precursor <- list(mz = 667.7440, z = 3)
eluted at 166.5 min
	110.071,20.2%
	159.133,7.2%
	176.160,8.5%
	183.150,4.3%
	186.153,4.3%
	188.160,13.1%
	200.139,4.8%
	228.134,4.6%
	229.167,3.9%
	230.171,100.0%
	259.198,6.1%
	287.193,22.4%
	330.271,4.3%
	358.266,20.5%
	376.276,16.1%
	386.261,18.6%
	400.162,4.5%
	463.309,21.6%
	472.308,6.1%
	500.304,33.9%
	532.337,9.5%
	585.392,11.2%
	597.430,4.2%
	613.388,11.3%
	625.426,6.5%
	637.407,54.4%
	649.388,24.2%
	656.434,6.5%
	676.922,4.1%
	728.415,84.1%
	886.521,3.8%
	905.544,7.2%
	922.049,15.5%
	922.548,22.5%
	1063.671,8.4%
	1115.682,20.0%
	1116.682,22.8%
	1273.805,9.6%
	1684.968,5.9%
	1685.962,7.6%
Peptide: [+229.1629]-GVNLDPLGK[+229.1629]WSK[+229.1629]
Confidence in the match: 99%
PTMs: a TMT 6/10/11-plex tag on the N-terminus, a TMT 6/10/11-plex tag on K9 and a TMT 6/10/11-plex tag on K12; Elemental formula: C84[13C]12H156N19[15N]3O23; Monoisotopic mass: 2000.2027 Da; Mass error: +3.7 ppm; Share of listed intensity explained: 72%; Bonds covered: 9 of 11; Protein match: 28S rRNA (cytosine-C(5))-methyltransferase (Nop2, Q922K7); Location: 317-328; Observed mass: 2000.210 Da; Order not fixed by the main ion series: P6-L7, G8-K9
Peaks accounted for:
	110.071,20.2% (none)
	159.133,7.2% (none)
	176.160,8.5% (none)
	183.150,4.3% (none)
	186.153,4.3% (none)
	188.160,13.1% (none)
	200.139,4.8% (int NL-28)
	228.134,4.6% (int NL)
	229.167,3.9% (none)
	230.171,100.0% (cleaved tag)
	259.198,6.1% (a1)
	287.193,22.4% (b1)
	330.271,4.3% (none)
	358.266,20.5% (a2)
	376.276,16.1% (y1)
	386.261,18.6% (b2)
	400.162,4.5% (none)
	463.309,21.6% (y2)
	472.308,6.1% (a3)
	500.304,33.9% (b3)
	532.337,9.5% (y5^2)
	585.392,11.2% (a4)
	597.430,4.2% (none)
	613.388,11.3% (b4)
	625.426,6.5% (int PLGK[+229.1629])
	637.407,54.4% (y7^2)
	649.388,24.2% (y3)
	656.434,6.5% (none)
	676.922,4.1% (b9^2)
	728.415,84.1% (b5)
	886.521,3.8% (none)
	905.544,7.2% (none)
	922.049,15.5% (none)
	922.548,22.5% (none)
	1063.671,8.4% (y5)
	1115.682,20.0% (none)
	1116.682,22.8% (none)
	1273.805,9.6% (y7)
	1684.968,5.9% (none)
	1685.962,7.6% (none)

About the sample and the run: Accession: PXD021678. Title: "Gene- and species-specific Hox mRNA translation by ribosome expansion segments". This one is from Mus musculus. Sample details: strain: C3H/10T1/2; material: cell lysate; extract: 4xS1m aptamer RNA pulldown, RNase A eluate. Digestion was done with trypsin. For these measurements the instrument was LTQ Orbitrap Elite and fragmentation was done by HCD.